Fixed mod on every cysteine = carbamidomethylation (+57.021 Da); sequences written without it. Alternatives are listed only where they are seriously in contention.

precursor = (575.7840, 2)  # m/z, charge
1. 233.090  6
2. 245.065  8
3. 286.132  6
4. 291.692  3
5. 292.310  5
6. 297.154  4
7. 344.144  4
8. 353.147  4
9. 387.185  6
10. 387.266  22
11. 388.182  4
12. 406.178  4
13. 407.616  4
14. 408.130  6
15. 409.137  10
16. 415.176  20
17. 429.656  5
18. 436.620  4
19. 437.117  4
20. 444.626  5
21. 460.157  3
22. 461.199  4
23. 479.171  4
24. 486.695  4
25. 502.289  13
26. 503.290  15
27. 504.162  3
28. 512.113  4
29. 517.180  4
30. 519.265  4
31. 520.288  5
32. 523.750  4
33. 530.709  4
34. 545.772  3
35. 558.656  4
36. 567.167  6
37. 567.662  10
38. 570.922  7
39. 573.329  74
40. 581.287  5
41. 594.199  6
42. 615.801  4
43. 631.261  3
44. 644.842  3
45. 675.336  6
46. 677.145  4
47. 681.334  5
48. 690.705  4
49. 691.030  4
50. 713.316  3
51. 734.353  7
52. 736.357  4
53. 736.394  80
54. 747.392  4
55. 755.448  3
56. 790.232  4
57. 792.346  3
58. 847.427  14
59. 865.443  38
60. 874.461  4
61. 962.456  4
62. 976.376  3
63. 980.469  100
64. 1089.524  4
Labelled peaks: [(286.132, "b3"), (344.144, "internal VDE"), (387.185, "a4"), (387.266, "y3"), (415.176, "b4"), (479.171, "internal DEYA"), (502.289, "y4"), (573.329, "y5"), (631.261, "b6-H2O"), (736.394, "y6"), (847.427, "y7-H2O"), (865.443, "y7"), (962.456, "y8-H2O"), (980.469, "y8")]
Putative IDs:
1) AVDEYADVLR	99%
PTMs: none; Chemical formula: C50H79N13O18; Monoisotopic mass: 1149.5666 Da; Mass error: -11.4 ppm; Backbone bonds with an ion: 6 of 9; Neutral mass: 1149.553 Da; Stretches of unproven order: A1-V2, V8-R10

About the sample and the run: Proteins were digested with trypsin.